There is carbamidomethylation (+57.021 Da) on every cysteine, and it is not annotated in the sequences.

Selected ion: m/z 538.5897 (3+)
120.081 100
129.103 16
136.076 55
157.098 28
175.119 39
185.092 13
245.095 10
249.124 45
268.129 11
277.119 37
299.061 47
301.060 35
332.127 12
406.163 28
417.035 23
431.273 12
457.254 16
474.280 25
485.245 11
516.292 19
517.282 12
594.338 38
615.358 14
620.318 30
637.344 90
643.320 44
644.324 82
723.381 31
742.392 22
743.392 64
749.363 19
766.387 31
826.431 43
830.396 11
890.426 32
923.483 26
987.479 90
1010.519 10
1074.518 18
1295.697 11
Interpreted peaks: y1 +R (175.119); y3 +QK(carb) (474.280); y4 +Y (637.344); y5 +E (766.387); b2 +FE (277.119); b3 +E (406.163); y3-NH3 (457.254); y4-NH3 (620.318); y5-NH3 (749.363); a2 (249.124); immonium F (120.081); immonium Y (136.076)
What it could be:
1. FEELNNTEYQK(carb)R	fairly confident
Modified residues: carbamylation on K11; Molecular formula: C69H104N20O25; Calculated mass: 1612.7481 Da; Precursor error: -0.5 ppm; Intensity explained: 40%; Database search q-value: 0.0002; Observed mass: 1612.747 Da; Order taken from the database: F1-E2, L4-T7, Q10-K11

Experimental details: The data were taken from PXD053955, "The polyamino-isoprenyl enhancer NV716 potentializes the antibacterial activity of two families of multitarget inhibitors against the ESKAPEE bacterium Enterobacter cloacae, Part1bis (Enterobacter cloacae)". Sample species: Enterobacter cloacae. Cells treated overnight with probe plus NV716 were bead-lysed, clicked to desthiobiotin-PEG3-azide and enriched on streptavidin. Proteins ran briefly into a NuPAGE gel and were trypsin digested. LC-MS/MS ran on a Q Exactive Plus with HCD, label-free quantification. Conditions of this sample: strain: ATCC 23355; material: cell lysate; extract: streptavidin enrichment of click-labelled proteins. Proteins were digested with trypsin. Spectra from Q Exactive Plus. Fragments with a clear isotope pattern were recalculated as singly charged ions.